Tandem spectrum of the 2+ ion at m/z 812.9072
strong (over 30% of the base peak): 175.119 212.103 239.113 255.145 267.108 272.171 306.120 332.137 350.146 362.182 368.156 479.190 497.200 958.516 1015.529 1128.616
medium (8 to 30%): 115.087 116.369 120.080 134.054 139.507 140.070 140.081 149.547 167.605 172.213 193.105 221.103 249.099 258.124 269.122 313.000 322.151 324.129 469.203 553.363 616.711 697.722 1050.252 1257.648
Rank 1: ETHELGPNFQSLPR
Estimated confidence: 0.90
Elemental formula: C71H109N21O23; Calculated mass: 1623.8005 Da; Matched intensity: 67%; Neutral mass: 1623.800 Da; Stretches of unproven order: E1-H3, P7-L12
Marked peaks: 120.080 -> imm. F, 175.119 -> y1, 212.103 -> internal PN, 221.103 -> internal TH-18, 239.113 -> internal TH, 249.099 -> internal HE-18, 255.145 -> y2-17, 267.108 -> internal HE, 269.122 -> internal GPN, 272.171 -> y2, 350.146 -> b3-18, 368.156 -> b3, 469.203 -> a4, 479.190 -> b4-18, 497.200 -> b4, 958.516 -> y8, 1015.529 -> y9, 1128.616 -> y10, 1257.648 -> y11

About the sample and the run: Digestion protease: trypsin. The fragments were produced by HCD.